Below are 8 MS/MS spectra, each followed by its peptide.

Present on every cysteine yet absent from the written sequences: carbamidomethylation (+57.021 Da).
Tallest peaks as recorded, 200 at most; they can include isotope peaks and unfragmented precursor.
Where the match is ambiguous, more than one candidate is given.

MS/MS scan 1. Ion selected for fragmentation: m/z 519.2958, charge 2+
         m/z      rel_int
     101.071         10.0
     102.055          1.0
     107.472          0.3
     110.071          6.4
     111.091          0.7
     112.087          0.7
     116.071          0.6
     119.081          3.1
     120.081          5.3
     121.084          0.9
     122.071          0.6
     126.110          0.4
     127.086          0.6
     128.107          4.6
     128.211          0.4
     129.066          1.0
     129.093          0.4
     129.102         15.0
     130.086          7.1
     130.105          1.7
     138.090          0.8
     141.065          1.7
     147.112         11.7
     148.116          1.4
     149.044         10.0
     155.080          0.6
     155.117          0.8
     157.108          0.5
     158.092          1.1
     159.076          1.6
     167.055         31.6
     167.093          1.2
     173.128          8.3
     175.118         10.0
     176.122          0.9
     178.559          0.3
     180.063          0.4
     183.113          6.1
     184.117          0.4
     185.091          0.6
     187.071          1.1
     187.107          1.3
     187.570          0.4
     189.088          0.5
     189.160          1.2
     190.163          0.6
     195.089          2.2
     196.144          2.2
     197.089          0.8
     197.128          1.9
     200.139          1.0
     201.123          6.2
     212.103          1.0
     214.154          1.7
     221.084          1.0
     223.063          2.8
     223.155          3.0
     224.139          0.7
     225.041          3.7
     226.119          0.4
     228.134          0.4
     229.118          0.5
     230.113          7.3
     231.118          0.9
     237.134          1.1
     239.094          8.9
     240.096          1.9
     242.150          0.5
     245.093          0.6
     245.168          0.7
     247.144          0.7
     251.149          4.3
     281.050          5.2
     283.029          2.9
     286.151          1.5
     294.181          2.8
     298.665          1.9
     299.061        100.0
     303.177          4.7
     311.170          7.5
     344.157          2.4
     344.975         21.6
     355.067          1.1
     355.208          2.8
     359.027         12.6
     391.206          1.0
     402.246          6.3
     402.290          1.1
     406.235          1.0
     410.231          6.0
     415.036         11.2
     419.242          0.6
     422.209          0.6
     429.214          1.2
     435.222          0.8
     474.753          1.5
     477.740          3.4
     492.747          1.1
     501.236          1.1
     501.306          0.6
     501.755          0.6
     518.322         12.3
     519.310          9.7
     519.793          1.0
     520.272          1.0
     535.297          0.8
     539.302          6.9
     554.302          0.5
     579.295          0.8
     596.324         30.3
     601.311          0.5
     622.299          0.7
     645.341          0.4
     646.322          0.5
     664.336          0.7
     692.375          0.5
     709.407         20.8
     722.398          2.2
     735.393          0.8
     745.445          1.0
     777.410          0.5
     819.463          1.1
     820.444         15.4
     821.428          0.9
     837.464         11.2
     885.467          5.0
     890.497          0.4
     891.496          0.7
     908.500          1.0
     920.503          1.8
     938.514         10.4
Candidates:
- VTQLGHVQR	0.99
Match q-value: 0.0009
Order not shown by the fragments: none
Fragment matches: y5 (596.324), y6 (709.407), y7-NH3 (820.444), y7 (837.464), y8 (938.514), y1 (175.118), imm. Q (101.071), a2 (173.128), b3-H2O (311.170), y4 (539.302), imm. H (110.071), y3 (402.246), b2 (201.123), b2-H2O (183.113), y2 (303.177), y6++ (355.208), y5++ (298.665), y8-H2O (920.503), y2-NH3 (286.151), y1-NH3 (158.092), y1 iso1 (176.122), y5-NH3 (579.295), imm. R-NH3 (112.087), y6-NH3 (692.375), y1-H2O (157.108), b2-H2O iso1 (184.117)

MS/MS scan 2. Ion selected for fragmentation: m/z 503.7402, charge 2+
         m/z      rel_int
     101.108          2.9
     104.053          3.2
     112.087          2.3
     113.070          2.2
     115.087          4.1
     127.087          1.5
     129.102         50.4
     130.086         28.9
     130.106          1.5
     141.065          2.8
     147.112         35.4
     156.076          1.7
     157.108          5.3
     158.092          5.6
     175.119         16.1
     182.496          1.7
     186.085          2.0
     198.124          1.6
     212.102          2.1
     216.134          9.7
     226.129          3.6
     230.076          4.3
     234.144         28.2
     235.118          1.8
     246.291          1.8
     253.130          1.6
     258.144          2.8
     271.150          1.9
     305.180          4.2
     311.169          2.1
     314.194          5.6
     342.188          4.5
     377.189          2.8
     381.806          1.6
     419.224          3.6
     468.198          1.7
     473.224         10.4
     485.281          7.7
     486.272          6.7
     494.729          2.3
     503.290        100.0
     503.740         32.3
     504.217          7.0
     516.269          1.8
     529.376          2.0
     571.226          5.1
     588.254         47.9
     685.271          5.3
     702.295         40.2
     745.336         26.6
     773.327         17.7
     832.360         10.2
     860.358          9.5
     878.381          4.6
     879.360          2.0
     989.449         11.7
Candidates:
- RNAMDNASK	0.99
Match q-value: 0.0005
Order not shown by the fragments: R1-N2
Fragment matches: y1-H2O (129.102), b5 (588.254), b6 (702.295), y1 (147.112), precursor++ (503.740), y1-NH3 (130.086), y2 (234.144), a7 (745.336), b7 (773.327), b4 (473.224), y8-H2O (832.360), y2-H2O (216.134), b8 (860.358), a3 (314.194), int NA-CO (158.092), b6-NH3 (685.271), b5-NH3 (571.226), b3 (342.188), int DN (230.076), y3 (305.180), y4 (419.224), imm. M (104.053), imm. K (101.108), precursor-H2O++ (494.729), imm. R-NH3 (112.087), int NA (186.085), b2 (271.150), y1-H2O iso1 (130.106)

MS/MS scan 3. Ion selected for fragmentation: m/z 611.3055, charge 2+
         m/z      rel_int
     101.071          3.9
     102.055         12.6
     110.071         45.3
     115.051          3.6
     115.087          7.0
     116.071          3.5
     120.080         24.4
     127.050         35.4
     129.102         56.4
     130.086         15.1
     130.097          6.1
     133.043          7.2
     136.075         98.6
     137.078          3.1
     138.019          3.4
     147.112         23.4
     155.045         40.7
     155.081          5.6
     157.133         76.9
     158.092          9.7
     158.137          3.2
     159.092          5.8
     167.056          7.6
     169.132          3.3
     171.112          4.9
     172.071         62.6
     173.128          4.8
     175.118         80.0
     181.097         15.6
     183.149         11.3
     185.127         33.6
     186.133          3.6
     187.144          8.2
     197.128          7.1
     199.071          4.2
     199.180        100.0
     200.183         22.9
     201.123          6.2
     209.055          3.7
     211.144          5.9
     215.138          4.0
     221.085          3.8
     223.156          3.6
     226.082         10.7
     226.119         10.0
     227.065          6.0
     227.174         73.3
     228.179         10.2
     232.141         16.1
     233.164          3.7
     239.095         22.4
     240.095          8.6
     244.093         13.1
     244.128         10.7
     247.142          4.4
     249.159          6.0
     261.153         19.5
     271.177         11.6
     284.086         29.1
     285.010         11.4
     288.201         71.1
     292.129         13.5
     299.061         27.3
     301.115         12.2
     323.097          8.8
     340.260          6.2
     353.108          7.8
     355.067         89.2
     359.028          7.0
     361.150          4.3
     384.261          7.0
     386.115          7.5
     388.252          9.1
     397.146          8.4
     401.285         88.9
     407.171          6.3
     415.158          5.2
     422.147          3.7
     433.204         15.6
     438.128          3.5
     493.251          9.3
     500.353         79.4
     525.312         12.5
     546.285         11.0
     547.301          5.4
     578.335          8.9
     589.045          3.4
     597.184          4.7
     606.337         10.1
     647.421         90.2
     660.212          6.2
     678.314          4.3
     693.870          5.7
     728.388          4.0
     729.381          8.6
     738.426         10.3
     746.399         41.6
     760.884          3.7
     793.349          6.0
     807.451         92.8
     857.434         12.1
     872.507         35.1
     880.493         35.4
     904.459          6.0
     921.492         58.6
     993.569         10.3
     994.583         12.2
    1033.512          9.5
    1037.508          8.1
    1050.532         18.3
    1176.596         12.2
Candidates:
- GNENCFVILR	0.99
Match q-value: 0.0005
Order not shown by the fragments: G1-N2
Fragment matches: y6 (807.451), y5 (647.421), y3 (401.285), y1 (175.118), y4 (500.353), y2 (288.201), b2 (172.071), y7 (921.492), b2-NH3 (155.045), b3-NH3 (284.086), imm. F (120.080), y8 (1050.532), imm. E (102.055), b3 (301.115), y2-NH3 (271.177), y1-NH3 (158.092), y8-NH3 (1033.512), b4-H2O (397.146), imm. C(cam) (133.043), y3-NH3 (384.261), int CFV (407.171), y7-NH3 (904.459), b4 (415.158), int NCF (422.147)

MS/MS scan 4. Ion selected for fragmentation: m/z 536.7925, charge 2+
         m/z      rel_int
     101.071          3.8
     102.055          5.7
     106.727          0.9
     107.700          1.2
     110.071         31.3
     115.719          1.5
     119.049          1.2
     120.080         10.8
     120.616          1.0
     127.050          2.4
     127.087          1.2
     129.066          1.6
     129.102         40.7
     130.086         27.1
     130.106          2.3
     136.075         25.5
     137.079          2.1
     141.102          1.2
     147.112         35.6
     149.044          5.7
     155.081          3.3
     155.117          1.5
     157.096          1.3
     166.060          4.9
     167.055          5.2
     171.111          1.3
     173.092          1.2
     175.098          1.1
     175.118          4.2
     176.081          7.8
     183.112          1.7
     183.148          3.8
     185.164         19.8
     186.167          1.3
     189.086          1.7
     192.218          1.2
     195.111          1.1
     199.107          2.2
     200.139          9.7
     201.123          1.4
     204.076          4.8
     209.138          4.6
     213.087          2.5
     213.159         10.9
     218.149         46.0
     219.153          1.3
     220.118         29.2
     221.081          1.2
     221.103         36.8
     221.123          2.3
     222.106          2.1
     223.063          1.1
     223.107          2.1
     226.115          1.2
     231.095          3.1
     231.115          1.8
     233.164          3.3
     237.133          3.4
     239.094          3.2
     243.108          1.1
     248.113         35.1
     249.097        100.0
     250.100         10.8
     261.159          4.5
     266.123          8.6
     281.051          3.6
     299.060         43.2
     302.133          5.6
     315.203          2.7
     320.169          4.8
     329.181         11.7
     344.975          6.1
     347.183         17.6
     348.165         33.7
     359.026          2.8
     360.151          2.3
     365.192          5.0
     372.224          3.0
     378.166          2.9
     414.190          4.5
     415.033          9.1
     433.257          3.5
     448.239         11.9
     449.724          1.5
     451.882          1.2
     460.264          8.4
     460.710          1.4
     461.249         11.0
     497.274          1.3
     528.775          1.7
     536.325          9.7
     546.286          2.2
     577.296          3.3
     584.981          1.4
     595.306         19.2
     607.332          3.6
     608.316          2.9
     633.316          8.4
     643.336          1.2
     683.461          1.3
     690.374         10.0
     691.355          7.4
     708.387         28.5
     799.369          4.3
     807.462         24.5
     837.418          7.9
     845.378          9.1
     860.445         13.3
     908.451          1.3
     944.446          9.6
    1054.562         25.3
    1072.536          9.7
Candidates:
- QHVLFTEAK	0.99
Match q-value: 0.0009
Order not shown by the fragments: Q1-H2, T6-E7
Fragment matches: b2-NH3 (249.097), y2 (218.149), y1-H2O (129.102), y1 (147.112), b2-H2O (248.113), b3-NH3 (348.165), imm. H (110.071), y6 (708.387), y1-NH3 (130.086), y7 (807.462), int VL-CO (185.164), y5 (595.306), b3-H2O (347.183), y4 (448.239), y3-H2O (329.181), b4-NH3 (461.249), int VL (213.159), imm. F (120.080), b2-NH3 iso1 (250.100), y6-H2O (690.374), y2-H2O (200.139), b2 (266.123), b4-H2O (460.264), b7-H2O (837.418), imm. E (102.055), int TEA (302.133), b3 (365.192), int HV-CO (209.138), int LF (261.159), a1 (101.071), b5-H2O (607.332), int HV (237.133), y5-H2O (577.296), int LF-CO (233.164), int TE (231.095), b5-NH3 (608.316), int FTE (378.166), int TE-H2O (213.087), y1-H2O iso1 (130.106), y2-NH3 (201.123), b8-H2O (908.451), y2 iso1 (219.153), int VL-CO iso1 (186.167)

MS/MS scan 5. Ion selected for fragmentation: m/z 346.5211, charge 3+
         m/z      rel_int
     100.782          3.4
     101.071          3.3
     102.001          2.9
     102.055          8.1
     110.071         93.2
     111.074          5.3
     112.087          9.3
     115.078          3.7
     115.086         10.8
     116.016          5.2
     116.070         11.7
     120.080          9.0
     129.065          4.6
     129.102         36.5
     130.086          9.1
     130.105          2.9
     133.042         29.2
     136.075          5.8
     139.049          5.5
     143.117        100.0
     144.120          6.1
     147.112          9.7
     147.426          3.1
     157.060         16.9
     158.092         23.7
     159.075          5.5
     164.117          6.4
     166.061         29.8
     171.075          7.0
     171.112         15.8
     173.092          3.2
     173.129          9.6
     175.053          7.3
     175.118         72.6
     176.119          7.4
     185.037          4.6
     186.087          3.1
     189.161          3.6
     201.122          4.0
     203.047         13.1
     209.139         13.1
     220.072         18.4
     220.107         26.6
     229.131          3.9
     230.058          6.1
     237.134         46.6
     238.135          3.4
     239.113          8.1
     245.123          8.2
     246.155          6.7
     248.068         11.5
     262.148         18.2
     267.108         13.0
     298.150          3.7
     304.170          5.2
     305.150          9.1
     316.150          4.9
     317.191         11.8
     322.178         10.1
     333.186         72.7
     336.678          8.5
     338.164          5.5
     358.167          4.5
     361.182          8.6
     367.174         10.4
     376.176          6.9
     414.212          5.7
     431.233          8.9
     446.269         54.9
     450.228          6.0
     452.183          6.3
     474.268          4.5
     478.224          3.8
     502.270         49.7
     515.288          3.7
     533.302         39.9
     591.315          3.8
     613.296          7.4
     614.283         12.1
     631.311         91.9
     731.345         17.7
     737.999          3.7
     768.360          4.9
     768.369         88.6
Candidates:
- AVVHEANAAR	0.99
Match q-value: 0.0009
Order not shown by the fragments: A1-V2
Fragment matches: a2 (143.117), imm. H (110.071), y6 (631.311), y7 (768.369), y1 (175.118), y5 (502.270), int VH (237.134), y1-NH3 (158.092), b2 (171.112), int VH-CO (209.139), int HE (267.108), y6-NH3 (614.283), y3 (317.191), imm. R-NH3 (112.087), y4 (431.233), b7++ (361.182), imm. E (102.055), int HE-CO (239.113), y6-H2O (613.296), y1 iso1 (176.119), y7-NH3++ (376.176), y2 (246.155), int HEAN (452.183), a2 iso1 (144.120), imm. H iso1 (111.074), y2-NH3 (229.131), int VH iso1 (238.135), int AN (186.087)

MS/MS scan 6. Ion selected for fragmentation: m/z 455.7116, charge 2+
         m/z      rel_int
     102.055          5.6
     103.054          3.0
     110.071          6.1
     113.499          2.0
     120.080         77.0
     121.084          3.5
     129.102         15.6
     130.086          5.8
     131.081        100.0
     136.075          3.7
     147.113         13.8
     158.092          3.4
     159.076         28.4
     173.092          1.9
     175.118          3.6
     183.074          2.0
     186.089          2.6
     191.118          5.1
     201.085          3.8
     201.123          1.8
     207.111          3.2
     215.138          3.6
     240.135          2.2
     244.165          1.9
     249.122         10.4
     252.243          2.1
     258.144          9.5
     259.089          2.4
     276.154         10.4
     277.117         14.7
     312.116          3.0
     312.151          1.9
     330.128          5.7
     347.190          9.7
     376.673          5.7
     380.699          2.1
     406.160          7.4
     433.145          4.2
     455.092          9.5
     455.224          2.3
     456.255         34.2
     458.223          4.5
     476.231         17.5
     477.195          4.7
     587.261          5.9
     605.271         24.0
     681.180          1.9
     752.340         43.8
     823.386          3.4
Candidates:
- SAFEEAEK	0.99
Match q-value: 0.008
Order not shown by the fragments: none
Fragment matches: a2 (131.081), imm. F (120.080), y6 (752.340), b2 (159.076), y5 (605.271), y4 (476.231), y1-H2O (129.102), int FE (277.117), y1 (147.113), y2 (276.154), int FE-CO (249.122), y3 (347.190), y2-H2O (258.144), int FEE (406.160), y5-H2O (587.261), y1-NH3 (130.086), y6++ (376.673), int EEA (330.128), imm. E (102.055), int AFEE (477.195), y4-H2O (458.223), int EA (201.085), imm. F iso1 (121.084), y7 (823.386), int EEA-H2O (312.116), int EE (259.089), int EA-H2O (183.074), int EA-CO (173.092)

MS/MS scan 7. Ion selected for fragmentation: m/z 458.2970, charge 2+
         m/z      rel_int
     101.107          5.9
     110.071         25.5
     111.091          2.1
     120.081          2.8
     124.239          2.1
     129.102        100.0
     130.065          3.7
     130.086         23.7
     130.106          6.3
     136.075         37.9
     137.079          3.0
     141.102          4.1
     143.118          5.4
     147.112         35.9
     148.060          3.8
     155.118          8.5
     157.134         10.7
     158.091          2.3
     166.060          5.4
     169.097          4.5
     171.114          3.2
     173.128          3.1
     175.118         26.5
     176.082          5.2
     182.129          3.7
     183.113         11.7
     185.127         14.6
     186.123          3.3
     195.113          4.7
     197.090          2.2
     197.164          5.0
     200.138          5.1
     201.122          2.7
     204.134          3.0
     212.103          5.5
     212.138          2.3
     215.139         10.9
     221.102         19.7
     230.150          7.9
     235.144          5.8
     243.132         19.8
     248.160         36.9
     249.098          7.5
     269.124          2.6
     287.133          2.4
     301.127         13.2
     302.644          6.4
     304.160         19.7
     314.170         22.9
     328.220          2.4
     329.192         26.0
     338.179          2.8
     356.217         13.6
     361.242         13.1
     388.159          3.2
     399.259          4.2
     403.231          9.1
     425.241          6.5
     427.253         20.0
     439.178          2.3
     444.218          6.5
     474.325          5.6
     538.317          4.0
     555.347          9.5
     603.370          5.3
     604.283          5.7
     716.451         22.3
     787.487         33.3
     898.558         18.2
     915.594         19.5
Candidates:
- KAIEIITK	0.99
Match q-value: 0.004
Order not shown by the fragments: none
Fragment matches: y1-H2O (129.102), y2 (248.160), y1 (147.112), y7 (787.487), y1-NH3 (130.086), int AIE (314.170), y6 (716.451), int AIEI (427.253), int IEI (356.217), y3 (361.242), b2-NH3 (183.113), b5 (555.347), y2-H2O (230.150), b4-NH3 (425.241), y1-H2O iso1 (130.106), a1 (101.107), y4 (474.325), y5 (603.370), b2 (200.138), b5-NH3 (538.317), b2-H2O (182.129), int IIT (328.220)

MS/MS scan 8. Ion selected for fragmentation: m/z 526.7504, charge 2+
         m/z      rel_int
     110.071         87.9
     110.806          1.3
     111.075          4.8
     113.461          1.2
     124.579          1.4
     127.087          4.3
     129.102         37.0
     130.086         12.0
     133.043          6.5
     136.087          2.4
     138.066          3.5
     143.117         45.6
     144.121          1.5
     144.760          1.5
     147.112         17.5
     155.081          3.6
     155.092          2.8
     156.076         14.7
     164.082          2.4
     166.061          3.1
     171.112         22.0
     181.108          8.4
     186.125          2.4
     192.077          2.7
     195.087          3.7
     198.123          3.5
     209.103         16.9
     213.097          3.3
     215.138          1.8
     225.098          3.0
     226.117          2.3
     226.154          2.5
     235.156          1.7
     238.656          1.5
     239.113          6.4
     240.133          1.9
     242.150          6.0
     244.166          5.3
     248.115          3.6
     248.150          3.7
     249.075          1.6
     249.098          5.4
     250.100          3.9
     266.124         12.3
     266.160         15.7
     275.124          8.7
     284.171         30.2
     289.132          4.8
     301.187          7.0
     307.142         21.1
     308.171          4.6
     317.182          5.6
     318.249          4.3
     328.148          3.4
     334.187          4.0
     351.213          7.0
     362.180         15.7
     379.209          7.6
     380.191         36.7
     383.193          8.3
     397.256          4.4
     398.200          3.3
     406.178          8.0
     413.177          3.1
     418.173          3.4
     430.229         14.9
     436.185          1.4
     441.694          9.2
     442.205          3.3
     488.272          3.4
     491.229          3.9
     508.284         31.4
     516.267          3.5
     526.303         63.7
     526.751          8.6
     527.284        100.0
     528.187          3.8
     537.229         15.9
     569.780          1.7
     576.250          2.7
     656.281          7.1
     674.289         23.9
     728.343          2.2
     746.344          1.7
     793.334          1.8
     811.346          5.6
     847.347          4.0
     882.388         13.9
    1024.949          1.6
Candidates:
- AVAHHTECK	0.99
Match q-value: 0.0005
Order not shown by the fragments: none
Fragment matches: imm. H (110.071), a2 (143.117), y1-H2O (129.102), y5 (674.289), b2 (171.112), y2 (307.142), y1 (147.112), int AH (209.103), y4 (537.229), y7 (882.388), y1-NH3 (130.086), y7++ (441.694), int HH (275.124), precursor++ (526.751), int AH-CO (181.108), y6++ (406.178), b4 (379.209), y5-H2O (656.281), a4 (351.213), imm. C(cam) (133.043), int HT (239.113), b3 (242.150), y6 (811.346), imm. H iso1 (111.075), y2-H2O (289.132), int VAH (308.171), y8++ (491.229), int HTEC (528.187), b5 (516.267), y3-H2O (418.173), a5 (488.272), b7-H2O (728.343), y6-H2O (793.334), b7 (746.344), a2 iso1 (144.121), y3 (436.185)

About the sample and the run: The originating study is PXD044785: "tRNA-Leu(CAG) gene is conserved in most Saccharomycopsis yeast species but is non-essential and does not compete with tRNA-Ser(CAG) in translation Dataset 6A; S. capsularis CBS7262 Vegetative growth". The sample under study is from Saccharomycopsis capsularis. The study asks whether the conserved tRNA-Leu(CAG) gene in Saccharomycopsis yeasts causes CUG codons to be translated as leucine, particularly during sporulation. This dataset profiles the proteome of vegetatively grown S. capsularis CBS7262. One sample was analysed as a fractionated digest and as a whole cell lysate, to check CUG codon translation by mass spectrometry. Peptides were produced with trypsin as the protease. The measurements were made on Q Exactive. Note that fragments of known charge are reported as if singly charged.